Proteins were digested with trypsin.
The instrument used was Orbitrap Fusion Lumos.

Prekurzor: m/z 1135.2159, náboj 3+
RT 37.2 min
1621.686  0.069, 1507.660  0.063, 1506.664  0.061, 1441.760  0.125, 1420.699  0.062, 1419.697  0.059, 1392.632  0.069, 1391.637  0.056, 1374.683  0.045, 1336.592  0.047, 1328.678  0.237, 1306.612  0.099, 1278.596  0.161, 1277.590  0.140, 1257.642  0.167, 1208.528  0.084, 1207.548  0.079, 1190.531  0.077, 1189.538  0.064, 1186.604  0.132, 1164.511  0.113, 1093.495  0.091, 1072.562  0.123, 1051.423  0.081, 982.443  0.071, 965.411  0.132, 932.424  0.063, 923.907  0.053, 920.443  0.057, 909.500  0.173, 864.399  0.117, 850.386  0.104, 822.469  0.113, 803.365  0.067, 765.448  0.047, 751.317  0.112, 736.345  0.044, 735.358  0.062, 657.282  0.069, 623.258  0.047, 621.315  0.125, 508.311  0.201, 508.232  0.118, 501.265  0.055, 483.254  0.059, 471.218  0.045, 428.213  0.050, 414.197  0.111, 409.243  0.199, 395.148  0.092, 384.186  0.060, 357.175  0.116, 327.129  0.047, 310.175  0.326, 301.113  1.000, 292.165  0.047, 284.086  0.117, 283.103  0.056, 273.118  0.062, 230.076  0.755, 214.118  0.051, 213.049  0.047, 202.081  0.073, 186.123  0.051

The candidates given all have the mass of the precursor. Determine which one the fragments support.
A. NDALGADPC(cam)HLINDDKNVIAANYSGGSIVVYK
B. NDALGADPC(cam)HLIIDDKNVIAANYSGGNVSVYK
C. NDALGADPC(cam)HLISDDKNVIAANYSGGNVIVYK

Candidate A, NDALGADPC(cam)HLINDDKNVIAANYSGGSIVVYK. b and y ions matched: 22 for A, 10 for B and 11 for C.

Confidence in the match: 0.99
Marked peaks: 310.175: y2, 409.243: y3, 508.311: y4, 765.448: y7, 822.469: y8, 909.500: y9, 1072.562: y10, 1186.604: y11, 1257.642: y12, 1328.678: y13, 1441.760: y14, 230.076: b2, 301.113: b3, 414.197: b4, 471.218: b5, 657.282: b7, 1051.423: b10, 1164.511: b11, 1277.590: b12, 1391.637: b13, 1506.664: b14, 1621.686: b15, 292.165: y2-H2O, 213.049: b2-NH3, 283.103: b3-H2O, 284.086: b3-NH3, 923.907: b17-NH3++, 202.081: a2, 273.118: a3, 186.123: internal NV-CO, 214.118: internal NV, 357.175: internal DALG, 395.148: internal PC(cam)H, 508.232: internal PC(cam)HL, 621.315: internal PC(cam)HLI, 735.358: internal PC(cam)HLIN, 1278.596: b12 isotope, 1392.632: b13 isotope, 1507.660: b14 isotope